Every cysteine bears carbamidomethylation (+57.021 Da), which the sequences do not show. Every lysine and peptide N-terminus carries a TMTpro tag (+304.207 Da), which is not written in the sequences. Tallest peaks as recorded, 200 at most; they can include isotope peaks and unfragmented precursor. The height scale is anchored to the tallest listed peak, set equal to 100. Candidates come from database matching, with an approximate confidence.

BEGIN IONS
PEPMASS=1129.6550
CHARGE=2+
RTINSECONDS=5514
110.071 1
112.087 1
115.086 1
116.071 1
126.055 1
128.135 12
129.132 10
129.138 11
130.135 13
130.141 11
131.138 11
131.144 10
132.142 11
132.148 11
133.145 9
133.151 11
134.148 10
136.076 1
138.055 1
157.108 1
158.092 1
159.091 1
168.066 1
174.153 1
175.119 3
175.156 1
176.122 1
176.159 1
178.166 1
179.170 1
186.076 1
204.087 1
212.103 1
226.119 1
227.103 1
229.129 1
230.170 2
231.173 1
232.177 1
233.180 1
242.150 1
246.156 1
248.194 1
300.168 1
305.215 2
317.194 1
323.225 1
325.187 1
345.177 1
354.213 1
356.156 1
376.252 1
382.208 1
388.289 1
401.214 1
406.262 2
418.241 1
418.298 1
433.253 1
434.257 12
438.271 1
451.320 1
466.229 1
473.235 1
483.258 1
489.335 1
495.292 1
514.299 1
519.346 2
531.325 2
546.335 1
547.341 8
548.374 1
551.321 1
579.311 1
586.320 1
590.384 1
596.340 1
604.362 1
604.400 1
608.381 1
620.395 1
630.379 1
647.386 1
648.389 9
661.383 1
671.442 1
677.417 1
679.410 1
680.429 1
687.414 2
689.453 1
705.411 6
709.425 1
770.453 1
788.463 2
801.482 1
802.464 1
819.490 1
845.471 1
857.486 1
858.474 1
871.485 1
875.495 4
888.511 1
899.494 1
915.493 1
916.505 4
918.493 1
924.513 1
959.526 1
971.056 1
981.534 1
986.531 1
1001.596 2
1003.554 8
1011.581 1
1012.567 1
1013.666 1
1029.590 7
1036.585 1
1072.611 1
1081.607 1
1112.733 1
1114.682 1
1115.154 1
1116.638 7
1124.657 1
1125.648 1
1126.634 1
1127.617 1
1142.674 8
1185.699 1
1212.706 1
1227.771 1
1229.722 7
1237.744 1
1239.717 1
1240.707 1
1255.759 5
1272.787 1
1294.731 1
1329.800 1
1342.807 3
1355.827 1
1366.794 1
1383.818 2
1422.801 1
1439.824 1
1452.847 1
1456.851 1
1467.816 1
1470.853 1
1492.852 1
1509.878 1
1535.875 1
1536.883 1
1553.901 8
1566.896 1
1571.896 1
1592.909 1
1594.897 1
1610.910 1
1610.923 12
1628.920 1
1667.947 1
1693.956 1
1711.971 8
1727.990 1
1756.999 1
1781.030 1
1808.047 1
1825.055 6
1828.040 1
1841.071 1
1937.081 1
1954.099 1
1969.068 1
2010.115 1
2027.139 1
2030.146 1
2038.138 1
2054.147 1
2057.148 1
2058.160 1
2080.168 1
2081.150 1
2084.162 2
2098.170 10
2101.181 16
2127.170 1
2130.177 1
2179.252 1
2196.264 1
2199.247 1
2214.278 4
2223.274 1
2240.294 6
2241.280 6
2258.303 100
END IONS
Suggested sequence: ELTGPNLLIQSTGVLTAAR
Probability: 99%
Precursor mass error: -0.5 ppm
Protein match: Ecotropic viral integration site 2A (Evi2a, A6HH89)
Annotated peaks:
112.087,immonium R-NH3
128.135,tag reporter
129.132,tag reporter
129.138,tag reporter
130.135,tag reporter
130.141,tag reporter
131.138,tag reporter
131.144,tag reporter
132.142,tag reporter
132.148,tag reporter
133.145,tag reporter
133.151,tag reporter
134.148,tag reporter
157.108,y1-H2O+
158.092,y1-NH3+
175.119,y1+
176.122,y1+ iso1
212.103,PN internal
229.129,y2-NH3+
242.150,IQ internal
246.156,y2+
300.168,y3-NH3+
305.215,intact tag
317.194,y3+
325.187,PNL internal
345.177,STGV internal
382.208,GPNL internal
401.214,y4-NH3+
406.262,a1+
418.241,y4+
434.257,b1+
438.271,PNLL internal
514.299,y5-NH3+
519.346,a2+
531.325,y5+
547.341,b2+
620.395,a3+
630.379,b3-H2O+
648.389,b3+
677.417,a4+
679.410,PNLLIQ internal
687.414,y7+
705.411,b4+
770.453,y8-H2O+
788.463,y8+
802.464,b5+
857.486,y9-H2O+
858.474,y9-NH3+
875.495,y9+
888.511,a6+
916.505,b6+
986.531,y10-NH3+
1001.596,a7+
1003.554,y10+
1011.581,b7-H2O+
1012.567,b7-NH3+
1029.590,b7+
1114.682,a8+
1116.638,y11+
1124.657,b8-H2O+
1142.674,b8+
1212.706,y12-NH3+
1227.771,a9+
1229.722,y12+
1237.744,b9-H2O+
1255.759,b9+
1342.807,y13+
1355.827,a10+
1366.794,b10-NH3+
1383.818,b10+
1439.824,y14-NH3+
1452.847,b11-H2O+
1456.851,y14+
1470.853,b11+
1536.883,y15-NH3+
1553.901,y15+
1571.896,b12+
1592.909,y16-H2O+
1610.910,b13-H2O+
1610.923,y16+
1628.920,b13+
1693.956,y17-H2O+
1711.971,y17+
1727.990,b14+
1825.055,y18+
1841.071,b15+
2258.303,precursor+

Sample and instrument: Species sampled: Rattus norvegicus. Experimental condition: material: hippocampus; time: aged (70 weeks old at start); tmt mix: ethanol gavage and water gavage rats; fraction: 13. Proteins were proteolysed with trypsin. What were the spectra measured on? Q Exactive HF.